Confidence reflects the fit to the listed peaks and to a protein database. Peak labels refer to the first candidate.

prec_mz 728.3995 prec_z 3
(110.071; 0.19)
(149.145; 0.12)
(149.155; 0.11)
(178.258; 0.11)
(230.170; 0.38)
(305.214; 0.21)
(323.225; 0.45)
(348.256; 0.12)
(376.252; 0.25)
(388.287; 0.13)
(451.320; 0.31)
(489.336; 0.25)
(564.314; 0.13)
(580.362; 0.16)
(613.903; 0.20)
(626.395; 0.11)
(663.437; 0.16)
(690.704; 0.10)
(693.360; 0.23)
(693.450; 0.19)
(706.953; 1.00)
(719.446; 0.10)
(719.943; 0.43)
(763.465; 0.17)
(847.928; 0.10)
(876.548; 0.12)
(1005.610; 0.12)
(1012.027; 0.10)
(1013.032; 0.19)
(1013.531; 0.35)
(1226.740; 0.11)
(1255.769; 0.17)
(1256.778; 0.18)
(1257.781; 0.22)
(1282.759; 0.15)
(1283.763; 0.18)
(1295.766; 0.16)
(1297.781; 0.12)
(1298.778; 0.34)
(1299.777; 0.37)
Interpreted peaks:
847.928 → y13 2+
376.252 → b1 +(tmtpro)-A
489.336 → b2 +L
626.395 → b3 +H
348.256 → a1
110.071 → imm(H)
305.214 → cleaved tag
Candidate: (tmtpro)-ALHQLQRQC(cam)QQELAR [0.60]; alternatively other [0.40]
Observed mass: 2182.177 Da

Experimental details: The sample comes from Mus musculus. Experimental condition: material: heart. For digestion, trypsin was used. Instrument: Orbitrap Fusion Lumos, HCD.